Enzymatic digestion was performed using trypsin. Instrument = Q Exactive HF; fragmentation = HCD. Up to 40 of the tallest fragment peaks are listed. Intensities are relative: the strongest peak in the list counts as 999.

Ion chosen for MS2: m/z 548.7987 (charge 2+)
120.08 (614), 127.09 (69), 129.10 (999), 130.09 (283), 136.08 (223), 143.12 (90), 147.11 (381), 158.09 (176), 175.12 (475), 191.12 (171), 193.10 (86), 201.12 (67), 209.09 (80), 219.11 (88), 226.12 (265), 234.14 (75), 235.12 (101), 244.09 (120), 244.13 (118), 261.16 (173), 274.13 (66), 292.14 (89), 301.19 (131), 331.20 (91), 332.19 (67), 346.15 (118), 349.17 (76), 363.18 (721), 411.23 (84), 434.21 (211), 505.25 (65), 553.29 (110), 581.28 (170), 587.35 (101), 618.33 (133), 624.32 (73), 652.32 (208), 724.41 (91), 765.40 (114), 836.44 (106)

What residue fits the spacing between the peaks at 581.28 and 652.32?
Delta = 71.04; match: alanine (A) (residue mass 71.04).

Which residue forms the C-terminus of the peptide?
Lysine [K].

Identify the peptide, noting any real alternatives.
FAGPHAALANK
How sure: very high
Close rivals: n/a

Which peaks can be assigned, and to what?
147.11 is y1 +K; 261.16 is y2 +N; 332.19 is y3 +A; 587.35 is y6 +AAL; 724.41 is y7 +H; 411.23 is y8^2 +P; 219.11 is b2 +FA; 581.28 is b6; 652.32 is b7 +A; 765.40 is b8 +L; 836.44 is b9 +A; 129.10 is y1-H2O; 130.09 is y1-NH3; 244.13 is y2-NH3; 191.12 is a2; 553.29 is a6; 624.32 is a7; 226.12 is int AGP; 292.14 is int GPH; 363.18 is int AGPH; 120.08 is immonium F

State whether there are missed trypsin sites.
Missed cleavages: none.

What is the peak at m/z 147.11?
The peak at m/z 147.11 is the ion y1, which here means the last residue (K), charge 1+.

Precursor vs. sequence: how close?
The computed m/z is 548.7985; the error is therefore +0.3 ppm.

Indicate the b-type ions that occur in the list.
b2, b6, b7, b8 and b9.